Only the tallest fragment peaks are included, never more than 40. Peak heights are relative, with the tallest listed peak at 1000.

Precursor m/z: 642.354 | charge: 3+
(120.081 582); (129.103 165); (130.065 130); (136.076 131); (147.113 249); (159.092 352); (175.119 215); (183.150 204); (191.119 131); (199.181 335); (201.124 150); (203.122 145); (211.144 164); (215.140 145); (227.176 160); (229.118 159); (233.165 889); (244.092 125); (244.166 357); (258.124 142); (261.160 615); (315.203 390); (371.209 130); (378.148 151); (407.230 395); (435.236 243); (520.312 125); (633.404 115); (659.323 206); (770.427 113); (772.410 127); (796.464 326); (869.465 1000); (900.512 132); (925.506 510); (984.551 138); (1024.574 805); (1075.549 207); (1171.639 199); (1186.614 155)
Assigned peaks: y1 = 147.11, y3 = 315.20, y10 = 984.55, b2 = 227.18, y1-18 = 129.10, y2-17 = 201.12, a2 = 199.18, imm W = 159.09
Proposed sequence: LLETINAWLTQANAAPAK
Match probability: 90%
Chemical formula: C87H141N23O26
Monoisotopic mass: 1924.0418 Da
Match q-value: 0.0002
Residues whose order the peaks leave open: E3-W8, L9-A15, P16-A17

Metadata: Sample origin: Vibrio cholerae O1 biovar El Tor str. N16961. The sample: strain: N16961; material: membrane fraction; fraction: gel band 10. The digest was prepared with trypsin. Data were collected on Orbitrap Fusion Lumos.